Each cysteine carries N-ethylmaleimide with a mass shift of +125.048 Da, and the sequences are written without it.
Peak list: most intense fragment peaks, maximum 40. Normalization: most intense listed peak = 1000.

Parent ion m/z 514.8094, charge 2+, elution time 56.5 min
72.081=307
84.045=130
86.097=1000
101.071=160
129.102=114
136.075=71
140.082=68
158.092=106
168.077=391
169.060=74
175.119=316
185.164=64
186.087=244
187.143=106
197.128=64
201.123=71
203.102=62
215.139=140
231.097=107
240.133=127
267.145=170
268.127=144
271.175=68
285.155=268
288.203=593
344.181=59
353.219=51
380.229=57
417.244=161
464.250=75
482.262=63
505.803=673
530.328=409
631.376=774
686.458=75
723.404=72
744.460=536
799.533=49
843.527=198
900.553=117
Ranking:
* QGVLTLEIR, 0.99
Calculated monoisotopic mass: 1027.6026 Da; Explained intensity: 89%; Backbone bonds with an ion: 8 of 8; From protein: Myosin-binding protein C, cardiac-type (Mybpc3, P56741); Location: 1233-1241
Peak identities: imm. V = 72.081, imm. E-H2O = 84.045, imm. L/I = 86.097, a1 = 101.071, a2 = 158.092, b2-H2O = 168.077, b2-NH3 = 169.060, y1 = 175.119, b2 = 186.087, internal LT-CO = 187.143, internal LT-H2O = 197.128, internal LT = 215.139, b3-H2O = 267.145, b3-NH3 = 268.127, y2-NH3 = 271.175, b3 = 285.155, y2 = 288.203, internal TLE = 344.181, b4-H2O = 380.229, y3 = 417.244, b5-NH3 = 482.262, precursor-H2O++ = 505.803, y4 = 530.328, y5 = 631.376, b7-H2O = 723.404, y6 = 744.460, y7 = 843.527, y8 = 900.553

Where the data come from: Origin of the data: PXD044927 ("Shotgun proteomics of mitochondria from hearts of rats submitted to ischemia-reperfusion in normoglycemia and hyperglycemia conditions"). This sample is of Rattus norvegicus origin. Recorded for this sample: material: cardiac mitochondria; treatment: ex vivo ischemia-reperfusion; medium: hyperglycemic Krebs-Henseleit buffer. The sample was digested using trypsin. The instrument used was Q Exactive HF.